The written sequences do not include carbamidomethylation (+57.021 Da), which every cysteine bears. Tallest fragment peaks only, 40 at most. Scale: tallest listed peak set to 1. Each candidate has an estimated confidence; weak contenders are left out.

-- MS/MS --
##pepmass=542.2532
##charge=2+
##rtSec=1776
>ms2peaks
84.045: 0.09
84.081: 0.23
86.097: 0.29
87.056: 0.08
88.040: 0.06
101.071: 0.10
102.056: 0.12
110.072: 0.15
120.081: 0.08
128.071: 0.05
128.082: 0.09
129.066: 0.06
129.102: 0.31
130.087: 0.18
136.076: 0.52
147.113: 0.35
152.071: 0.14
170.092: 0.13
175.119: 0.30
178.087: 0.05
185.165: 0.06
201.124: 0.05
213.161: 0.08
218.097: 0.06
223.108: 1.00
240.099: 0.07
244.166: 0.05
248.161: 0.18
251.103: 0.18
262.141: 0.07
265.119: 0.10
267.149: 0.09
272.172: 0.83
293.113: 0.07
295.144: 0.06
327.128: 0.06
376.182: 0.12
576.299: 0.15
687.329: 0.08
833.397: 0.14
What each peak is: y1 (147.11); y2 (262.14); y3 (376.18); y5 (576.30); y7 (833.40); b2 (251.10); y1-H2O (129.10); y1-NH3 (130.09); y6-NH3 (687.33); a2 (223.11); int SL (201.12); int YE-CO (265.12); int YE (293.11); imm. E-H2O (84.05); imm. K-NH3 (84.08); imm. L/I (86.10); imm. N (87.06); imm. D (88.04); imm. Q (101.07); imm. E (102.06); imm. Y (136.08)
Rank 1: SYEQSLNDK
Confidence in the match: confident
Theoretical neutral mass: 1082.4880 Da
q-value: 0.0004
Taxon: Caenorhabditis elegans
Observed mass: 1082.492 Da
Order not fixed by the main ion series: S1-Y2, E3-Q4, S5-L6

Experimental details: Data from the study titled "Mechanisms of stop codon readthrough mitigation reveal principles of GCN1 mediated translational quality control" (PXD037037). Organisms in this study: Caenorhabditis elegans and Homo sapiens. Protease for the digest: trypsin. Acquisition details: instrument Q Exactive HF, fragmentation HCD.